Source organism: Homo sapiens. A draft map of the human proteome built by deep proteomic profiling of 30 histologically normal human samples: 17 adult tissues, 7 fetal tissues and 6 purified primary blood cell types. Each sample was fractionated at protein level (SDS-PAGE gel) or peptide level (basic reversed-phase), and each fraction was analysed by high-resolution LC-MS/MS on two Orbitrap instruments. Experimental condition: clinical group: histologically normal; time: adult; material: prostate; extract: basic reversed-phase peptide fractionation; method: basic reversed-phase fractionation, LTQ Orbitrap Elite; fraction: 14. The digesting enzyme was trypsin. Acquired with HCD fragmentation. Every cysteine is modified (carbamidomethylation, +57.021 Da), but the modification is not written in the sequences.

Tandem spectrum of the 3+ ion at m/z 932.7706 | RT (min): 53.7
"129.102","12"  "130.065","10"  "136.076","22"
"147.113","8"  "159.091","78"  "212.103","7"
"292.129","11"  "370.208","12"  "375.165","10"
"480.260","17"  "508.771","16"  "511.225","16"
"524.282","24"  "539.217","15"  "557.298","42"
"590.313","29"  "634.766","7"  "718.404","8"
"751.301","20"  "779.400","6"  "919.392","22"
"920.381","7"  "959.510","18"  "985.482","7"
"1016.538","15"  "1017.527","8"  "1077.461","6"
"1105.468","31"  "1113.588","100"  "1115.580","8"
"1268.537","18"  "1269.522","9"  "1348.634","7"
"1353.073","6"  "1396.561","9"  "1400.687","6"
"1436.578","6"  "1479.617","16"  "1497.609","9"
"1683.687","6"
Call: DASQHPDPAWYQTWPGPGSKPSASTK [90%]
Share of listed intensity explained: 82%; Measured neutral mass: 2795.290 Da
Fragment matches: {"1113.588": "y12", "159.091": "y3-H2O(2+)", "557.298": "y12(2+)", "1105.468": "b10", "590.313": "y6", "524.282": "int(PGPGSK)", "919.392": "b9", "136.076": "Y immonium", "751.301": "b7", "1268.537": "b11", "959.510": "y10", "480.260": "y10(2+)", "1479.617": "b13-H2O", "511.225": "a5", "508.771": "y11(2+)", "1016.538": "y11", "539.217": "b5", "129.102": "y1-H2O", "370.208": "int(PGSK)", "292.129": "int(YQ)", "147.113": "y1", "718.404": "y7", "634.766": "b11(2+)", "212.103": "int(GPG)"}